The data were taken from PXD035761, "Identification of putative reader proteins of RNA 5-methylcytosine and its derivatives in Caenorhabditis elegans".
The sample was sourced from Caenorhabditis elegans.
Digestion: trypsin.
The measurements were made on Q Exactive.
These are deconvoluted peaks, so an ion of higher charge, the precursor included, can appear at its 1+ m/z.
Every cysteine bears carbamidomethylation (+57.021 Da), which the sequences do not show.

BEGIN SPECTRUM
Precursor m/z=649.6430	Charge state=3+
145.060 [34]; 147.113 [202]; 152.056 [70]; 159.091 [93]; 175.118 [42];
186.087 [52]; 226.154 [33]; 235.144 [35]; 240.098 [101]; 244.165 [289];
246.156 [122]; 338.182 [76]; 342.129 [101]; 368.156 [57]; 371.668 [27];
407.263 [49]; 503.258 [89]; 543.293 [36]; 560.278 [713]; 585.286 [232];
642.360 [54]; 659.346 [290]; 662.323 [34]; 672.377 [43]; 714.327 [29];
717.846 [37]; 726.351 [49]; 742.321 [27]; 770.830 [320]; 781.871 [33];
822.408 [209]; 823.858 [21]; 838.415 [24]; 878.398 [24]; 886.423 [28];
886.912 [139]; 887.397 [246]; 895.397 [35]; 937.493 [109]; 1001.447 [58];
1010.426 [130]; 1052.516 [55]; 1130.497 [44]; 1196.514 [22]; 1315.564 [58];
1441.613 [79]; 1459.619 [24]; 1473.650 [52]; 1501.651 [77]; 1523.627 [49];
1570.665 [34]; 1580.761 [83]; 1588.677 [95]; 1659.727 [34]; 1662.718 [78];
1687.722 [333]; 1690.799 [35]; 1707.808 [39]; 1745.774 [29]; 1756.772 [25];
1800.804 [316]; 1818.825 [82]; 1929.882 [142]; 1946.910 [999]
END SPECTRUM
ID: (-17.03)-QQQQQRDDVCRDFLK
Assignment confidence: near certain, 99%
Error: +0.4 ppm | Cleavages seen: 10 of 14 | Taxon: Caenorhabditis elegans | Neutral mass: 1945.907 Da | Residues whose order the peaks leave open: Q1-Q2, R6-D7, C10-D12
Marked peaks: 147.113 y1; 240.098 b2; 368.156 b3; 407.263 y3; 662.323 y10(2+); 717.846 y11-NH3(2+); 726.351 y11(2+); 770.830 b12(2+); 781.871 y12-NH3(2+); 838.415 y6; 895.397 b7; 937.493 y7; 1010.426 b8; 1052.516 y8; 1523.627 b12-NH3; 1659.727 a13; 1687.722 b13; 1690.799 y13-NH3; 1707.808 y13; 1800.804 b14; 1818.825 y14-NH3; 1946.910 p